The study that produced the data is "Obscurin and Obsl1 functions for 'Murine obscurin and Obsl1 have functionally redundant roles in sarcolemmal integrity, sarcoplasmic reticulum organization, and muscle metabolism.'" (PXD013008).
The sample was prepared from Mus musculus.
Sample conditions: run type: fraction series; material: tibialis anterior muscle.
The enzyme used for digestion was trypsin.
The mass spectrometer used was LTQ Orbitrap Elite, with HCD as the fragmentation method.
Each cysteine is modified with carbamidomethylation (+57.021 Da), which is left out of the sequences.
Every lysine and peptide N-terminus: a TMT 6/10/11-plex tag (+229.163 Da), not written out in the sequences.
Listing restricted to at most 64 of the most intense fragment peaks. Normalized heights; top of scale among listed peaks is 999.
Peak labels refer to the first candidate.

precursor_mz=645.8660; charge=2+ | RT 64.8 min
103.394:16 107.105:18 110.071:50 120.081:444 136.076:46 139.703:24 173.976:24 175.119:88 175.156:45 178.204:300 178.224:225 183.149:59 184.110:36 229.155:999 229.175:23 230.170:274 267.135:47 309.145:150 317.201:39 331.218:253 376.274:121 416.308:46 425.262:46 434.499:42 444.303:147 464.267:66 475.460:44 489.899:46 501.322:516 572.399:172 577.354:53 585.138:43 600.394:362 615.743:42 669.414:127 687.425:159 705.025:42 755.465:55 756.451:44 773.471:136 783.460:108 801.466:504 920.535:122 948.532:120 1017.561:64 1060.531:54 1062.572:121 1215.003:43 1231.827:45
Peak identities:
mz,ion
229.155,y2
331.218,b1
444.303,b2
501.322,b3
600.394,b4
687.425,b5
801.466,b6
948.532,b7
1062.572,b8
669.414,b5-H2O
783.460,b6-H2O
416.308,a2
572.399,a4
773.471,a6
920.535,a7
120.081,imm. F
230.170,tag ion
Rank 1: TIGVSNFNPL
How sure: almost certain
PTMs: only the fixed ones
Theoretical neutral mass: 1289.7182 Da
Error: -0.6 ppm
Share of listed intensity explained: 69%
Backbone bonds with an ion: 8 of 9
Measured neutral mass: 1289.717 Da
Cleavage: one end was not made by the enzyme